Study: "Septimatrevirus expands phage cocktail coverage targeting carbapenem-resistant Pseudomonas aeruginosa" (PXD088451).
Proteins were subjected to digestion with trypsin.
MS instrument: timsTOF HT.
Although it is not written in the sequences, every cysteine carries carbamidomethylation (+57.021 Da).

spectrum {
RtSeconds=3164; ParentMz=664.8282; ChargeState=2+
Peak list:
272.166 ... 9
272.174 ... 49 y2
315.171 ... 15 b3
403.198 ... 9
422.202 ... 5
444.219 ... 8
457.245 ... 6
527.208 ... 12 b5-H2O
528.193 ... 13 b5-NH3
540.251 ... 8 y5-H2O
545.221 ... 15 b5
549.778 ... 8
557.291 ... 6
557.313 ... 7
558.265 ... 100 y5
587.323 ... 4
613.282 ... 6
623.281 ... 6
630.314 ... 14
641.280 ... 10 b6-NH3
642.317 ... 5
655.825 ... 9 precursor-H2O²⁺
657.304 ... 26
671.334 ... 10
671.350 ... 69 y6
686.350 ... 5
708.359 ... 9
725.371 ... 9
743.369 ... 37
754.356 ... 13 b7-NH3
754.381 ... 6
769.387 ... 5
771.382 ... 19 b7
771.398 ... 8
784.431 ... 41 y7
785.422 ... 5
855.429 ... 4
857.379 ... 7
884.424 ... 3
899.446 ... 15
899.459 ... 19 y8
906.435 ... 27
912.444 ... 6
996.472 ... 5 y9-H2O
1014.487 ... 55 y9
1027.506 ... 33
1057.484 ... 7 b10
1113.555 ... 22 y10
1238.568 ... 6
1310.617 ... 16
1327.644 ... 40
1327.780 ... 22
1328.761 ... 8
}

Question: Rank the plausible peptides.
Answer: TNVDDLIGNDPR (high)

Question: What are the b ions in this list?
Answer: b3, b5, b7 and b10.

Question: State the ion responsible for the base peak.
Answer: Peak at m/z 558.265, assigned y5: the last 5 residues (GNDPR), charge 1+.

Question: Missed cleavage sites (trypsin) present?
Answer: None were missed.

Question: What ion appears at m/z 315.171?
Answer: The ion b3 accounts for m/z 315.171: the first 3 residues (TNV), charge 1+.